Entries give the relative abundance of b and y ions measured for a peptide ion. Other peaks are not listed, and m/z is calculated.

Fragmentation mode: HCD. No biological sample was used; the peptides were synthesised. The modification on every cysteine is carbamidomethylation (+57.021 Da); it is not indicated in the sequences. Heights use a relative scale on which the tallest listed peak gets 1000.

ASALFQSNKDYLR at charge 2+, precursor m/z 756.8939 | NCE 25
175.1190	481 y1
230.1135	370 b3
288.2030	111 y2
343.1976	519 b4
451.2664	704 y3
490.2660	222 b5
512.2645	111 y8++
566.2933	185 y4
585.7988	704 y9++
618.3246	74 b6
642.3408	778 y10++
677.8593	519 y11++
694.3882	148 y5
721.3754	222 y12++
808.4312	333 y6
895.4632	629 y7
1023.5218	815 y8
1062.5215	519 b10
1170.5902	1000 y9
1283.6743	74 y10
1338.6688	148 b12

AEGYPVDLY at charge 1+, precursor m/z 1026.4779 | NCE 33
182.0812	110 y1
201.0870	480 b2
258.1085	770 b3
295.1652	120 y2
410.1922	100 y3
421.1718	120 b4
509.2606	30 y4
518.2245	70 b5
606.3134	1000 y5
617.2930	70 b6
732.3199	40 b7
769.3767	50 y6
845.4039	10 b8

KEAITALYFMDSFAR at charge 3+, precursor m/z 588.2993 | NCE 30
175.1190	90 y1
246.1561	60 y2
258.1448	30 b2
329.1819	30 b3
363.6656	70 y6++
364.2211	40 b7++
393.2245	90 y3
437.1998	90 y7++
442.2660	50 b4
445.7527	40 b8++
480.2565	430 y4
518.7315	30 y8++
543.3137	60 b5
595.2834	1000 y5
614.3508	490 b6
726.3239	990 y6
727.4349	720 b7
873.3923	650 y7
890.4982	460 b8
1036.4557	190 y8
1037.5667	120 b9

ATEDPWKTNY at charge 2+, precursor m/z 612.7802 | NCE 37
173.0921	1000 b2
182.0812	570 y1
296.1241	190 y2
302.1347	60 b3
397.1718	130 y3
404.7030	370 y6++
417.1616	170 b4
514.2144	110 b5
525.2667	920 y4
700.2937	70 b6
711.3461	350 y5
808.3988	820 y6
923.4258	90 y7
929.4363	100 b8

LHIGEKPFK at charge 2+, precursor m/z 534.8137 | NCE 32
147.1128	100 y1
251.1503	1000 b2
294.1812	40 y2
364.2343	200 b3
391.2340	310 y3
461.7609	10 b8++
478.2716	480 y8++
519.3289	90 y4
550.2984	30 b5
648.3715	20 y5
678.3933	30 b6
705.3930	360 y6
818.4771	540 y7
922.5145	20 b8
955.5359	10 y8

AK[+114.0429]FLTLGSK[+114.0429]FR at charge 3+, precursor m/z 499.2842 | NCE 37
175.1190	100 y1
314.1823	80 b2
322.1874	170 y2
326.1823	50 y4++
461.2507	110 b3
564.3253	110 y3
574.3348	80 b4
651.3573	300 y4
675.3824	100 b5
708.3787	1000 y5
821.4628	230 y6
922.5105	110 y7
1035.5946	20 y8
1182.6630	10 y9

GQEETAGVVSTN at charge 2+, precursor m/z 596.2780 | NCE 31
133.0608	1000 y1
186.0873	380 b2
234.1084	690 y2
315.1299	160 b3
321.1405	390 y3
420.2089	300 y4
444.1725	120 b4
519.2773	40 y5
545.2202	70 b5
576.2988	50 y6
616.2573	70 b6
647.3359	50 y7
673.2787	90 b7
748.3835	40 y8
772.3472	260 b8
871.4156	70 b9
958.4476	20 b10

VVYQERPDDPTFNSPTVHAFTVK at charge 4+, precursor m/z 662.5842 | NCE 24
147.1128	21 y1
199.1441	290 b2
347.2289	11 y3
351.7003	11 y6++
362.2074	21 b3
500.2847	97 y9++
515.9402	43 y14+++
543.8007	43 y10++
565.3344	21 y5
600.8222	65 y11++
624.9757	11 y17+++
650.8120	11 b11++
674.3564	75 y12++
677.0095	32 y18+++
702.3933	32 y6
720.0236	108 y19+++
724.8802	21 y13++
762.7098	140 y20+++
773.4066	108 y14++
775.4097	11 b6
801.4617	11 y7
817.0643	1000 y21+++
830.9201	21 y15++
850.0871	108 y22+++
936.9600	11 y17++
999.5622	97 y9
1086.5942	21 y10
1102.5164	43 b9
1200.6372	21 y11

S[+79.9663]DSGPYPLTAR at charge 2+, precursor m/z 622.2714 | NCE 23
175.1190	110 y1
246.1561	120 y2
283.0326	120 b2
347.2037	200 y3
370.0646	160 b3
409.2320	250 y7++
427.0861	50 b4
437.7427	240 y8++
481.2587	170 y9++
557.3406	1000 y5
817.4567	670 y7
874.4781	490 y8
961.5101	80 y9

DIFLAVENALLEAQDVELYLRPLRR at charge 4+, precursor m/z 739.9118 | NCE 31
175.1190	386 y1
229.1183	739 b2
271.1821	34 y4++
349.2326	34 y5++
376.1867	625 b3
487.3063	34 y7++
489.2708	125 b4
543.8484	68 y8++
560.3079	114 b5
608.3697	45 y9++
657.9039	307 y10++
659.3763	45 b6
715.4174	216 y11++
766.7570	80 y19+++
779.4467	295 y12++
788.4189	34 b7
799.7798	80 y20+++
814.9652	602 y13++
823.4589	239 y21+++
861.1535	91 y22+++
879.4865	943 y14++
910.1763	45 y23+++
936.0285	1000 y15++
973.4989	68 b9
992.5706	534 y16++
1028.0891	170 y17++
1085.1106	261 y18++
1149.6318	318 y19++
1199.1660	68 y20++
1199.6670	80 b11
1234.6846	102 y21++

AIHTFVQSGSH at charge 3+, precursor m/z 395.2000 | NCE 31
156.0768	1000 y1
185.1284	30 b2
194.0848	60 y4++
243.1088	240 y2
258.1141	10 y5++
285.6554	30 b5++
300.1302	290 y3
322.1874	280 b3
335.1896	10 b6++
387.1623	770 y4
423.2350	400 b4
515.2208	100 y5
570.3035	370 b5
669.3719	160 b6